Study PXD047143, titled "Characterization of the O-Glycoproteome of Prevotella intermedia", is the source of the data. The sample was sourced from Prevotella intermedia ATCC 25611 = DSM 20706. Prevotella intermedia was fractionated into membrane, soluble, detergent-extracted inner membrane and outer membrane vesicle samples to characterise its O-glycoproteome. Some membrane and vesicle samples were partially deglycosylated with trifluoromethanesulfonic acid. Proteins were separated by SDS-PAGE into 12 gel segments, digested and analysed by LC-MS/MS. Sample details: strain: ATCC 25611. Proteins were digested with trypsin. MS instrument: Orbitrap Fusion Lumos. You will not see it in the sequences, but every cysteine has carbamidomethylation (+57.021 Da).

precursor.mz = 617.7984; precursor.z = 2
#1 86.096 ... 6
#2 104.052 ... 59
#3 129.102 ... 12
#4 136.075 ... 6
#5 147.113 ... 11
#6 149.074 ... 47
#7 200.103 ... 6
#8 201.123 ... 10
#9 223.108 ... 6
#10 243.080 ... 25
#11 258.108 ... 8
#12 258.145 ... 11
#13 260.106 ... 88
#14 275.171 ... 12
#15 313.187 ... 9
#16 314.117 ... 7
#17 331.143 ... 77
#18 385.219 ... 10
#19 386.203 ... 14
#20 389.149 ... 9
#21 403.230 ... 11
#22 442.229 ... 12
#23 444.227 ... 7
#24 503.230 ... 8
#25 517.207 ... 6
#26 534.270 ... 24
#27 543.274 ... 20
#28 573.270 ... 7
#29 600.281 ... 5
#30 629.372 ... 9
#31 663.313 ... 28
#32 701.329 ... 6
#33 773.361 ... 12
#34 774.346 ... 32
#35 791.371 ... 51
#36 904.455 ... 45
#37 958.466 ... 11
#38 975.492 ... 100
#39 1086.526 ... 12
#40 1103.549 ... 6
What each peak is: [(975.492, "y8"), (260.106, "b2"), (331.143, "b3"), (104.052, "M immonium"), (791.371, "y6"), (904.455, "y7"), (774.346, "y6-NH3"), (663.313, "y5"), (243.080, "b2-NH3"), (534.270, "y4"), (543.274, "y9-H2O²⁺"), (386.203, "y3-NH3"), (1086.526, "y9-NH3"), (773.361, "y6-H2O"), (129.102, "y1-H2O"), (442.229, "int. AIQE"), (275.171, "y2"), (147.113, "y1"), (958.466, "y8-NH3"), (403.230, "y3"), (258.145, "y2-NH3"), (385.219, "y3-H2O"), (389.149, "int. QEM"), (313.187, "int. QAI"), (258.108, "int. QE"), (314.117, "b3-NH3"), (444.227, "b4"), (200.103, "int. QA"), (701.329, "b6"), (1103.549, "y9"), (86.096, "L/I immonium"), (517.207, "int. QEMQ")]
Proposed sequence: MQAIQEMQQK, probability 0.99
Modified residues: none
Elemental formula: C50H87N15O17S2
Monoisotopic mass: 1233.5846 Da
Mass error: -1.9 ppm
Bonds covered: 9 of 9
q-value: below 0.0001
Protein: Membrane protein insertase YidC (yidC, A0A2D3L8E2)
Position in protein: 613-622
Species: Prevotella intermedia
Residues the ladder does not order: none